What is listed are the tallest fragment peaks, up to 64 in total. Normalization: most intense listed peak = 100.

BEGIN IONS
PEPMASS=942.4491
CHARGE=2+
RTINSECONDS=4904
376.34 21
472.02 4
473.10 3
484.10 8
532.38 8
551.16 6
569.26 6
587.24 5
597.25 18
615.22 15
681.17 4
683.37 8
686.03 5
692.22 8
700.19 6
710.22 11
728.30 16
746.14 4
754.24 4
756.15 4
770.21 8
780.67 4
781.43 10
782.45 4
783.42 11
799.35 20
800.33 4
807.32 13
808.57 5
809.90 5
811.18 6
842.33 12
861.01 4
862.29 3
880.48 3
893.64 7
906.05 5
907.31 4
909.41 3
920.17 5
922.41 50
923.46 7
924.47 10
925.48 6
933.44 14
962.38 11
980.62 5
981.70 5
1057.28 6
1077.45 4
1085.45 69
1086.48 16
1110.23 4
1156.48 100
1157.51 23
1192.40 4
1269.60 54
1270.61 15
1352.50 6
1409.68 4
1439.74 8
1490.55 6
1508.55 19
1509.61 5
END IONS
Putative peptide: EAEDGIIAYDDC[Carbamidomethyl]GVK[TMT6plex] (confidence 99%)
PTMs: carbamidomethylation on C12 and a TMT 6/10/11-plex tag on K15
Formula: C77[13C]4H127N18[15N]O30S
Monoisotopic mass: 1882.8821 Da
Precursor error: +0.8 ppm
Bond coverage: 10 of 14
Source protein: Cold shock domain-containing protein E1 (CSDE1, O75534)
Location: 453-467
Neutral mass: 1882.884 Da
Stretches of unproven order: E1-A2, E3-D4, G5-I6, G13-V14
Fragment assignments: y_1 376.34, b_5-18 484.10, y_3 532.38, a_6 587.24, b_6-18 597.25, b_6 615.22, y_4 or y_10^2+ 692.22, b_7-18 710.22, b_7 728.30, b_8-18 781.43, b_8-18 isotope 782.45, b_8 799.35, b_8 isotope 800.33, y_5 807.32, y_13^2+ 842.33, y_6 922.41, y_6 isotope 923.46, parent-18^2+ 933.44, b_9 962.38, b_10 1077.45, y_7 1085.45, y_7 isotope 1086.48, y_8 1156.48, y_8 isotope 1157.51, b_11 1192.40, y_9 1269.60, y_9 isotope 1270.61, b_12 1352.50, y_11 1439.74, b_14-18 1490.55, b_14 1508.55, b_14 isotope 1509.61

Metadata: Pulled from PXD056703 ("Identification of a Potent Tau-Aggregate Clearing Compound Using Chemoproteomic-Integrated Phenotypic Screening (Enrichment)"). Sample origin: Homo sapiens. Experimental condition: strain: SH-SY5Y; material: cell lysate; extract: streptavidin enrichment of probe-labelled proteins. Enzyme: trypsin. MS/MS on Orbitrap Fusion Lumos, fragmentation by CID. Fragment tolerance: 0.5 m/z.